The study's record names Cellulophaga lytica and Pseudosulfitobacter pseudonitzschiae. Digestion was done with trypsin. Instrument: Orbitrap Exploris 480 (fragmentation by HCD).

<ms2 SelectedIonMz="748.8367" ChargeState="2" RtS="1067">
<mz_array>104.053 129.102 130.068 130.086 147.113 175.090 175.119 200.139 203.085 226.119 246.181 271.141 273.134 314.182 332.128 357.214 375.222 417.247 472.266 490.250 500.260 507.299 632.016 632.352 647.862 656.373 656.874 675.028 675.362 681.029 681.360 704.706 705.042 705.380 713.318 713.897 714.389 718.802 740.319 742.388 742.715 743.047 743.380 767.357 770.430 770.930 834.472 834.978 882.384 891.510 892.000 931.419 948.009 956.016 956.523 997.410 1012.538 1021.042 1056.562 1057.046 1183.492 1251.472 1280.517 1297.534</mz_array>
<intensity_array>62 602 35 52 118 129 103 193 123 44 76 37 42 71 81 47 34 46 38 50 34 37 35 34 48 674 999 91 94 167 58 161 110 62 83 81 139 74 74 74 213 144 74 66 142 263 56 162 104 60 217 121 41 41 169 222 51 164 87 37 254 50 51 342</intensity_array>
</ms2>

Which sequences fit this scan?
AKNWDDNYDEVK
Confidence: 0.99

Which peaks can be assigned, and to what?
y1 = 147.113, y2 = 246.181, y3 = 375.222, y4 = 490.250, y6 = 767.357, y7 = 882.384, y8 = 997.410, y9 = 1183.492, y10 = 1297.534, y11^2+ = 713.318, b2 = 200.139, b3 = 314.182, b4 = 500.260, y1-H2O = 129.102, y1-NH3 = 130.086, y3-H2O = 357.214, y10-NH3 = 1280.517, a4 = 472.266, parent-NH3^2+ = 740.319

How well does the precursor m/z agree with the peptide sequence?
+0.6 ppm, based on a calculated m/z of 748.8362.

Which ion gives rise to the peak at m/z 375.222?
m/z 375.222 = y3; the last 3 residues (EVK), charge 1+.

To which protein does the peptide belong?
Sodium:dicarboxylate symporter (Celly_2824, F0RBJ1, Cellulophaga lytica), residues 432 to 443.

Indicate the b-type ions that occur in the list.
b2, b3 and b4.